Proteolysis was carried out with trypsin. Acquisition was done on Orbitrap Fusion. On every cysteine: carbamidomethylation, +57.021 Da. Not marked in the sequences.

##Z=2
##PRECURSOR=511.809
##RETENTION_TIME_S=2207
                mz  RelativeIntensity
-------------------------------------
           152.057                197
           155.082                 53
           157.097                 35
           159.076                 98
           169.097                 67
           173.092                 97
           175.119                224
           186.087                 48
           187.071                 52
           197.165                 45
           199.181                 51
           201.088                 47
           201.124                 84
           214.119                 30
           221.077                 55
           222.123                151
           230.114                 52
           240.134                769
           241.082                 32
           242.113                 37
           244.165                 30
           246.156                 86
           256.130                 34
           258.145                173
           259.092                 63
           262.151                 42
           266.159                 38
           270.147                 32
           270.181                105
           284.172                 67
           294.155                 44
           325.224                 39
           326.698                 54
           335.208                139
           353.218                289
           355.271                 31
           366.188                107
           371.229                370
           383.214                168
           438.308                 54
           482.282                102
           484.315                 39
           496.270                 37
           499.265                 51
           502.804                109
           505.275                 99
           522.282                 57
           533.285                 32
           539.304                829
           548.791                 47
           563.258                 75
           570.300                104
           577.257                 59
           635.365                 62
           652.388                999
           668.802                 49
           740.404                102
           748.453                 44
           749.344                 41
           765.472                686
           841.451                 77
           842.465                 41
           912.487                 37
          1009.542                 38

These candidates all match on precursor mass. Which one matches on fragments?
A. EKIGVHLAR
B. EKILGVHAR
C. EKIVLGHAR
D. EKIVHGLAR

B fits best. b and y ion matches: 7 for A, 11 for B, 8 for C and 7 for D.

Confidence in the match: 99%
Peak labels: 175.119 [y1]; 246.156 [y2]; 383.214 [y3]; 482.282 [y4]; 539.304 [y5]; 652.388 [y6]; 326.698 [y6(2+)]; 765.472 [y7]; 258.145 [b2]; 371.229 [b3]; 484.315 [b4]; 366.188 [y3-NH3]; 522.282 [y5-NH3]; 635.365 [y6-NH3]; 748.453 [y7-NH3]; 240.134 [b2-H2O]; 353.218 [b3-H2O]; 502.804 [precursor-H2O(2+)]; 157.097 [int GV]; 270.181 [int LGV]; 294.155 [int GVH]; 355.271 [int KIL]